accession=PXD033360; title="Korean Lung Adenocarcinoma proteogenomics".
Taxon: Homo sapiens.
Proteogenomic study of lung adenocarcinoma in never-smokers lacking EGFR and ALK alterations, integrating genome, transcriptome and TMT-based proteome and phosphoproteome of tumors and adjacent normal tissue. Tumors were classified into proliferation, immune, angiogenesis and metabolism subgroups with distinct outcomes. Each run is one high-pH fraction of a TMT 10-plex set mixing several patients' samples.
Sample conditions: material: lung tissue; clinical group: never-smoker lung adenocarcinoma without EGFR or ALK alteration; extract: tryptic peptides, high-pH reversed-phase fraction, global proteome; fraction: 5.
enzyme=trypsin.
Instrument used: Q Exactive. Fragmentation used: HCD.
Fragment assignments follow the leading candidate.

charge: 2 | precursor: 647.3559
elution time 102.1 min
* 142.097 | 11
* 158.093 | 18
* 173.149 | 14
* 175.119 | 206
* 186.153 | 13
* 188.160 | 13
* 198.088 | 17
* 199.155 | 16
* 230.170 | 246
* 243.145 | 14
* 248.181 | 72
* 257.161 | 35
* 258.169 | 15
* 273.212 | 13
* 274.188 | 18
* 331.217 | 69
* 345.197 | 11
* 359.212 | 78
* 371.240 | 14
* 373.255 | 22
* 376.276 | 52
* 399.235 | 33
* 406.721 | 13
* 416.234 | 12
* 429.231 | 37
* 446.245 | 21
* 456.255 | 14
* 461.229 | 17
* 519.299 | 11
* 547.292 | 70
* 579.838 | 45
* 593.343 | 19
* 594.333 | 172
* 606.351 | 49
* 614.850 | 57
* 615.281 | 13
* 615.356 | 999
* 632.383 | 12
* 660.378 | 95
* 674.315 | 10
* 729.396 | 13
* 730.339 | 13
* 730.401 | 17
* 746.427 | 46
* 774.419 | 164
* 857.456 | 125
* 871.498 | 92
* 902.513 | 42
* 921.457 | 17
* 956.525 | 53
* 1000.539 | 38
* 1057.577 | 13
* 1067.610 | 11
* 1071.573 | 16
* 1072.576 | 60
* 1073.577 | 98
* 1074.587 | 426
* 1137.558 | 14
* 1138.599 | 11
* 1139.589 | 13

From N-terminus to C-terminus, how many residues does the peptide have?
9 residues.

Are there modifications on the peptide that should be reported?
Yes, the following: a TMT 6/10/11-plex tag on the N-terminus and oxidation on M6.

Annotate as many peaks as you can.
175.119 y1, 274.188 y2, 373.255 y3, 359.212 b1, 446.245 b2, 547.292 b3, 660.378 b4, 774.419 b5, 921.457 b6, 158.093 y1-NH3, 257.161 y2-NH3, 871.498 y8-CH4SO, 857.456 b6-CH4SO, 956.525 b7-CH4SO, 331.217 a1, 519.299 a3, 632.383 a4, 746.427 a5, 615.356 parent-CH4SO^2, 230.170 tag ion

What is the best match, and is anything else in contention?
  (tmt)-ESTLNM(ox)VVR, almost certain